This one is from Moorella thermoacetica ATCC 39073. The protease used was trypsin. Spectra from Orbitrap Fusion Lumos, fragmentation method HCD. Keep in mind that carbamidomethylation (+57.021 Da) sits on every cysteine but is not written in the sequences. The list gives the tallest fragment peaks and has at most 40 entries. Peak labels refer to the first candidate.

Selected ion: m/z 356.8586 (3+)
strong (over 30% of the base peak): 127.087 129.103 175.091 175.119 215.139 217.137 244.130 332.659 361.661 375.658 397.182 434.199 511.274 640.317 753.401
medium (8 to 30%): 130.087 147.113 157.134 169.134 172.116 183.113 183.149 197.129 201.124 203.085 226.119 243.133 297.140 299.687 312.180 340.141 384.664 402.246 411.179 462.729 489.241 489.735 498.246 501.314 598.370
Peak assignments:
157.134: a2
175.119: y1
312.180: y2
511.274: y4
640.317: y5
753.401: y6
Hits:
1. IAMLEAQHR | 99%
Modified residues: none
Molecular formula: C45H77N15O13S
Bonds covered: 5 of 8
Protein match: Late competence development protein ComFB (Moth_0071, Q2RMC9)
Position in protein: 63-71
Taxon: Moorella thermoacetica
Precursor neutral mass: 1067.554 Da
Order not shown by the fragments: I1-M3, A6-Q7